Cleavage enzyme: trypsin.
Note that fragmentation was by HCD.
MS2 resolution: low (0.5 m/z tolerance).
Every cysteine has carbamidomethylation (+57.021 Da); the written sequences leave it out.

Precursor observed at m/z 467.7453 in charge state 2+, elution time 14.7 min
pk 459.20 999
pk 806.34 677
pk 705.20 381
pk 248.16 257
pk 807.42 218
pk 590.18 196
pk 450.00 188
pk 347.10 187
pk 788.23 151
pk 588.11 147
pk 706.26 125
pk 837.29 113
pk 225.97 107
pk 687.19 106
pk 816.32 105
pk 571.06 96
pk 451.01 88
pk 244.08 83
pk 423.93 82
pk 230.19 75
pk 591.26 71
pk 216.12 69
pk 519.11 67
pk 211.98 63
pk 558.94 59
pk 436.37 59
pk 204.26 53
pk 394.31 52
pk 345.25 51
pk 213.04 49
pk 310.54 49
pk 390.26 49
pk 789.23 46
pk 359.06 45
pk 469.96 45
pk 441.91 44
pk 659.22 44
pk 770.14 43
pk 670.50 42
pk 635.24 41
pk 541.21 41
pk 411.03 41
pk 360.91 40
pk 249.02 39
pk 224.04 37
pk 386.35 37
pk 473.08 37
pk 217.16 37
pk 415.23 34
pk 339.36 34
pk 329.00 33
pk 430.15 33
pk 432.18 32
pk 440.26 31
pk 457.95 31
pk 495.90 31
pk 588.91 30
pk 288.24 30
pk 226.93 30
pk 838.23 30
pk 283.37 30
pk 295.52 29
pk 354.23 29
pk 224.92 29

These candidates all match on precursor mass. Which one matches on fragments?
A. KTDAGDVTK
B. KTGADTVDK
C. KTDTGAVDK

A, i.e. KTDAGDVTK.

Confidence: confident
Ion assignments: 248.16 [y2], 347.10 [y3], 519.11 [y5], 590.18 [y6], 705.20 [y7], 806.34 [y8], 473.08 [b5], 588.11 [b6], 687.19 [b7], 788.23 [b8], 211.98 [b2-H2O], 571.06 [b6-NH3], 659.22 [a7], 588.91 [b6 isotope], 591.26 [y6 isotope], 706.26 [y7 isotope], 807.42 [y8 isotope]